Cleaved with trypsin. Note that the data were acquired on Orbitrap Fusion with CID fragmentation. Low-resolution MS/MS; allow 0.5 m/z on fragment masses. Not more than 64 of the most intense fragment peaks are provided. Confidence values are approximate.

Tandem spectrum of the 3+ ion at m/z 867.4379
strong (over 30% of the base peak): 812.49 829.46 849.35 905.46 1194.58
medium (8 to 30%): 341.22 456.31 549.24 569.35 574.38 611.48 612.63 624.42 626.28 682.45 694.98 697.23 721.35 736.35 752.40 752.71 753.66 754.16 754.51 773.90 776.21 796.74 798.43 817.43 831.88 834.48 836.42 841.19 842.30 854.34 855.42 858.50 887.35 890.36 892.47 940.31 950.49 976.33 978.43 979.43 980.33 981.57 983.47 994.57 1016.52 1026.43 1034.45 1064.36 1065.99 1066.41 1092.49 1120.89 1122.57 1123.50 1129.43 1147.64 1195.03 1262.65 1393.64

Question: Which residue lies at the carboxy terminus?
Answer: R, that is, arginine.

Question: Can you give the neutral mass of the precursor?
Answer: With 1.00728 as the proton mass, (m/z − 1.00728) × 3 = 2599.292 Da.

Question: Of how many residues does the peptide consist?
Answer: Its length is 23 residues.

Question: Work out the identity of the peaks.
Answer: 574.38 [y5] | 721.35 [y6] | 836.42 [y7] | 950.49 [y8] | 752.40 [y13++] | 1016.52 [y17++] | 1065.99 [y18++] | 341.22 [b4] | 569.35 [b6] | 983.47 [b9] | 456.31 [y4-NH3] | 1194.58 [b11 or y21++]

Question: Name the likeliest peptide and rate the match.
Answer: VIAGEVWVENPNDKVNDFTGQLR, 0.99

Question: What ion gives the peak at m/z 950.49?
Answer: Peak m/z 950.49 -> y8: the last 8 residues (NDFTGQLR), charge 1+.

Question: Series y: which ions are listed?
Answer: y5, y6, y7, y8, y13, y17 and y18.